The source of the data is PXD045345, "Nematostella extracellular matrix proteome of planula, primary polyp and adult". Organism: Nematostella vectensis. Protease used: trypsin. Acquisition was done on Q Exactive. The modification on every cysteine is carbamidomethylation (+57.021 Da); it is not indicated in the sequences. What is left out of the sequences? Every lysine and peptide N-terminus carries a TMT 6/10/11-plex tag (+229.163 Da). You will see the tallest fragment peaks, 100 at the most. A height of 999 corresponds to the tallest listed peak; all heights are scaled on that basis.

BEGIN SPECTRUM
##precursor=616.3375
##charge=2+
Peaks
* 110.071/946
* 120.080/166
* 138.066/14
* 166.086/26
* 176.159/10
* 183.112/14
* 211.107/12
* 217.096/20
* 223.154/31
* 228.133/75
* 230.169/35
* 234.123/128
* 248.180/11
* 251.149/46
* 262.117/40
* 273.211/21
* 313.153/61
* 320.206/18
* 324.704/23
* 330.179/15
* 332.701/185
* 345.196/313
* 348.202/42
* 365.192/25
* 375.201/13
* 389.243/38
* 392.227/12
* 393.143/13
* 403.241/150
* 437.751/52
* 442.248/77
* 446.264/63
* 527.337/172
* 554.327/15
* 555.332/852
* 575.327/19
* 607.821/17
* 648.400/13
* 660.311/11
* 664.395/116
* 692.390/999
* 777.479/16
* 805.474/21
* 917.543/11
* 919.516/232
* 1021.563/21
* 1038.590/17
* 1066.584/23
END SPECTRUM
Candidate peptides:
1. DPLHLNFF (0.99)
Elemental formula: C57[13C]4H87N12[15N]O14
Theoretical neutral mass: 1230.6600 Da
Precursor mass error: +0.4 ppm
Bonds covered: 7 of 7
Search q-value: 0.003
Order not shown by the fragments: none
Ions assigned: 166.086 y1, 313.153 y2, 345.196 b1, 442.248 b2, 555.332 b3, 692.390 b4, 805.474 b5, 403.241 b5(2+), 919.516 b6, 1066.584 b7, 660.311 y5-NH3, 527.337 a3, 664.395 a4, 777.479 a5, 1038.590 a7, 607.821 precursor-NH3(2+), 223.154 LH-CO internal, 228.133 LN internal, 234.123 NF-CO internal, 251.149 LH internal, 262.117 NF internal, 348.202 PLH internal, 365.192 HLN internal, 375.201 LNF internal, 575.327 PLHLN internal, 110.071 imm(H), 120.080 imm(F), 230.169 cleaved tag